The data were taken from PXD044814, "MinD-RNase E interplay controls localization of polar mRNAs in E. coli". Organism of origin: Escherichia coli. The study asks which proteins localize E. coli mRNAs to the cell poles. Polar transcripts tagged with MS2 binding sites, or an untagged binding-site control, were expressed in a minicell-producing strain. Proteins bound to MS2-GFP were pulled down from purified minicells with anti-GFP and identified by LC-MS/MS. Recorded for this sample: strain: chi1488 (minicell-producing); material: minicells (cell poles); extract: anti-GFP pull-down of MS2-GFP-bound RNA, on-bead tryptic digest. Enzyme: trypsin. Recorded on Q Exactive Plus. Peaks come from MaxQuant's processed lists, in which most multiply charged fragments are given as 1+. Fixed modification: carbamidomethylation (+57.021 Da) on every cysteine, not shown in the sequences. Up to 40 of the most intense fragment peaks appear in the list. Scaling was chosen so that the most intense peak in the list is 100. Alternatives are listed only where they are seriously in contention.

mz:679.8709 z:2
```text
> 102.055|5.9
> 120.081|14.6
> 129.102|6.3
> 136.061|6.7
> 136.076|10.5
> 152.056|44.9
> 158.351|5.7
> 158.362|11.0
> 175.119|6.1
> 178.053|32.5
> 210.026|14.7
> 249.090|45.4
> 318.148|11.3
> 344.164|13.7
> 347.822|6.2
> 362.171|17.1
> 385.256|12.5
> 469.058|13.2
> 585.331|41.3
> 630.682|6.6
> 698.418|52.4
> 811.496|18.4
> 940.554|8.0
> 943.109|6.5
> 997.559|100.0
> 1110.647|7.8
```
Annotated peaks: {"175.119": "y1", "385.256": "y3", "585.331": "y5", "698.418": "y6", "811.496": "y7", "940.554": "y8", "997.559": "y9", "1110.647": "y10", "249.090": "b2", "362.171": "b3", "344.164": "b3-18", "102.055": "imm E"}
First choice: M(ox)TIGEIIAEPLR (99%)
Modifications: oxidation on M1 | Molecular formula: C59H103N15O19S | Calculated mass: 1357.7275 Da | Precursor mass error: -0.2 ppm | Matched intensity: 63% | Species: Escherichia coli | Measured neutral mass: 1357.727 Da | Residues the ladder does not order: M1-T2, A8-E9, P10-L11